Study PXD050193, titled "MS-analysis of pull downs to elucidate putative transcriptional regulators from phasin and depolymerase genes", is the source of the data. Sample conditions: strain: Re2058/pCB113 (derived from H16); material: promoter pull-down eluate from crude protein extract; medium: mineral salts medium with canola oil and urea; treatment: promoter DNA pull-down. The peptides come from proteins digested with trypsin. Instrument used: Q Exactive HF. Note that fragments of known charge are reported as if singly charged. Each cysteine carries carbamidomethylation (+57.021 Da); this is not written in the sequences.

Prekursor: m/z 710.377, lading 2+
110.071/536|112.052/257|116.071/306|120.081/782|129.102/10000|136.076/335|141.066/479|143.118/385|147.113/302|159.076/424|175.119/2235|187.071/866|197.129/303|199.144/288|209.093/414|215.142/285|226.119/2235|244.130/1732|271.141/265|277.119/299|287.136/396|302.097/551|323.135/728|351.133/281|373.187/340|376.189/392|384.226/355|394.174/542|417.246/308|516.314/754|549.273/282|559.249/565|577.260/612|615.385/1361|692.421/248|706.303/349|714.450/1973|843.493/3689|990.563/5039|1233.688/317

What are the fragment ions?
y1 175.119
y3 417.246
y4 516.314
y5 615.385
y6 714.450
y7 843.493
y8 990.563
y10 1233.688
b2 187.071
b3 302.097
b5 577.260
b6 706.303
y2-17 287.136
b5-18 559.249
a2 159.076
int. VV 199.144
int. DK 244.130
int. FE 277.119
int. FEV 376.189
imm. F 120.081

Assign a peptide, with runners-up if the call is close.
ADDKFEVVVLER (99%)

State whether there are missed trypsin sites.
Count: 1. Location: after K4.

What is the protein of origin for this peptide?
Elongation factor P (efp, Q0K8N9), residues 56 to 67.

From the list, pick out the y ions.
y1, y3, y4, y5, y6, y7, y8 and y10.

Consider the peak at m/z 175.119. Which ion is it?
The identity of the m/z 175.119 peak is y1: the last residue (R), charge 1+.